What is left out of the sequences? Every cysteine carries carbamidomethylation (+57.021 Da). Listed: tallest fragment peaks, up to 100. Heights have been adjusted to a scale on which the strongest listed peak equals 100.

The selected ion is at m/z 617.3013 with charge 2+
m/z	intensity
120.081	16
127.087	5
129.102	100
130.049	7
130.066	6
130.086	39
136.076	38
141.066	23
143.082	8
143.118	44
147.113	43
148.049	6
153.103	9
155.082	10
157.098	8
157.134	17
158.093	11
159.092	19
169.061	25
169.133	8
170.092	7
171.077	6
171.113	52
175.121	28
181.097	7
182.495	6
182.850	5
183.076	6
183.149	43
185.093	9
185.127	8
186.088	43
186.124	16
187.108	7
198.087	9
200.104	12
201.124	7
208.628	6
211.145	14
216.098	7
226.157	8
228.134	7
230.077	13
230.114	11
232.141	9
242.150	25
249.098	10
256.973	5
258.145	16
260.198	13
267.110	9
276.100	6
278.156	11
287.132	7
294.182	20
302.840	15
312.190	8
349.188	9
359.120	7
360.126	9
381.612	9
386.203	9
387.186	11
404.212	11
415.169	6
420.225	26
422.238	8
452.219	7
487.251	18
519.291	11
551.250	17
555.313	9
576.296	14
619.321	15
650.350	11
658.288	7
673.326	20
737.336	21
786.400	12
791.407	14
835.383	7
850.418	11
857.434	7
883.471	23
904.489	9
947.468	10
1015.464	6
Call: ANTPLWM[Oxidation]QEK
ID confidence: 99%
Also possible: n/a
Molecular formula: C54H84N14O17S
Precursor error: +1.7 ppm
Matched intensity: 34%
Backbone bonds with an ion: 7 of 9
From protein: Phenylalanine--tRNA ligase beta subunit (pheT, B4ETL1)
Location: 228-237
Measured neutral mass: 1232.588 Da
Order not fixed by the main ion series: A1-N2, Q8-E9
Marked peaks: [(129.102, "y1-H2O"), (130.086, "y1-NH3"), (147.113, "y1"), (158.093, "a2"), (159.092, "Imm-W"), (169.061, "b2-NH3"), (186.088, "b2"), (258.145, "y2-H2O"), (287.132, "b3"), (386.203, "y3-H2O"), (387.186, "y3-NH3"), (404.212, "y3"), (487.251, "y4-CH4SO"), (551.250, "y4"), (737.336, "y5"), (850.418, "y6"), (883.471, "y7-CH4SO"), (947.468, "y7")]

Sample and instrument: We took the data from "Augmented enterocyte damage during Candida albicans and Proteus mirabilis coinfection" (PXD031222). Species in the dataset: Candida albicans and Proteus mirabilis HI4320. Proteolytic enzyme: trypsin. For these measurements the instrument was Q Exactive HF.